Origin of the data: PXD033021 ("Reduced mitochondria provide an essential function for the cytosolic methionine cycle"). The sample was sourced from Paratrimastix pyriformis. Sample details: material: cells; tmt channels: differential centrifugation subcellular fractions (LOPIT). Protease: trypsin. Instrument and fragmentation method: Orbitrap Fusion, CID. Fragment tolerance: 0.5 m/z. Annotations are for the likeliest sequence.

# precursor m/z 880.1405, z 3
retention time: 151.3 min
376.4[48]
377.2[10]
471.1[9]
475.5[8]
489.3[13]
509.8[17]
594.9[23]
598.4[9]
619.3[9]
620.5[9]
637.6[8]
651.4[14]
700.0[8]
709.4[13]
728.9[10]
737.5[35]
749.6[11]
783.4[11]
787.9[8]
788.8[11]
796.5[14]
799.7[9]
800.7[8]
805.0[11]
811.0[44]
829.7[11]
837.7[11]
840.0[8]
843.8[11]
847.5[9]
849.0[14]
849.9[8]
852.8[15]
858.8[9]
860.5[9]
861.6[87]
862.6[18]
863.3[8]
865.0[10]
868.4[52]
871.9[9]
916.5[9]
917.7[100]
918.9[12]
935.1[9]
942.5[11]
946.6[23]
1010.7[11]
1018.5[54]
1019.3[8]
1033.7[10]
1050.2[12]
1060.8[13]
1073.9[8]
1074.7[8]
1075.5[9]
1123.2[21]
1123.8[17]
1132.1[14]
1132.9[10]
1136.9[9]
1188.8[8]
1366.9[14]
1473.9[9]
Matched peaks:
376.4 → y1
489.3 → y2
651.4 → b9(2+)
700.0 → b10-18(2+)
737.5 → b11(2+)
811.0 → b12(2+)
852.8 → b13-18(2+)
861.6 → b13(2+)
917.7 → y6
946.6 → b6
1018.5 → y7
1019.3 → y7 M+1
1060.8 → b7
1075.5 → b17(2+)
1123.2 → b18-18(2+)
1132.1 → b18(2+)
1188.8 → b8
1473.9 → b11
Sequence: [TMT6plex]-TM[Oxidation]LELLNQLDGFTPDDTIK[TMT6plex]
Match probability: 0.90
Modified residues: a TMT 6/10/11-plex tag on the N-terminus, oxidation on M2 and a TMT 6/10/11-plex tag on K19
Formula: C111[13C]8H194N24[15N]2O38S
Error: +0.7 ppm
Explained intensity: 49%
Bond coverage: 9 of 18
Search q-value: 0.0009
Source protein: 26S proteasome regulatory subunit 6A (PAPYR_2839, A0ABQ8USB8)
Protein positions: 280-298
Organism: Paratrimastix pyriformis
Observed mass: 2637.400 Da
Order not fixed by the main ion series: T1-L6, D10-G11, P14-T17